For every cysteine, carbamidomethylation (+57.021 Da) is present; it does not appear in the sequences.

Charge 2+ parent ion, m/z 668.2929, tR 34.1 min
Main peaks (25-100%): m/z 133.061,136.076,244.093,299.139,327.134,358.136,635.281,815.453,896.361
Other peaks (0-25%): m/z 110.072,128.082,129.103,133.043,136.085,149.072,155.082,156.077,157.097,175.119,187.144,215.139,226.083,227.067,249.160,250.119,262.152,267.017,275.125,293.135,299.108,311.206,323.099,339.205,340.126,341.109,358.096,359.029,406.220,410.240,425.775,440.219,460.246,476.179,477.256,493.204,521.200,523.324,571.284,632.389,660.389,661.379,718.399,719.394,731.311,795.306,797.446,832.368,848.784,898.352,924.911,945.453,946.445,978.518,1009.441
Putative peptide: YYLTCPM(+15.99)ESR, probability 90%
Elemental formula: C57H86N14O19S2 | Calculated monoisotopic mass: 1334.5635 Da | Precursor mass error: +5.8 ppm | Intensity explained: 38% | Source protein: Semaphorin-7A (Sema7a, Q9QUR8) | Organism: Mus musculus | Observed mass: 1334.571 Da
Ions assigned: 133.043: imm C(cam), 136.076: imm Y, 175.119: y1, 262.152: y2, 299.139: a2, 327.134: b2, 440.219: b3, 521.200: y4-NH3, 571.284: y5-CH4SO, 635.281: y5, 731.311: y6-CH4SO, 795.306: y6, 832.368: y7-CH4SO, 896.361: y7, 945.453: y8-CH4SO, 1009.441: y8

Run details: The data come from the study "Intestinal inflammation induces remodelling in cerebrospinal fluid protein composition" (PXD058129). The sample under study is from Mus musculus. Sample details: material: cerebrospinal fluid; extract: ENRICH-iST bead enrichment. The enzyme used for digestion was trypsin. The data come from Q Exactive.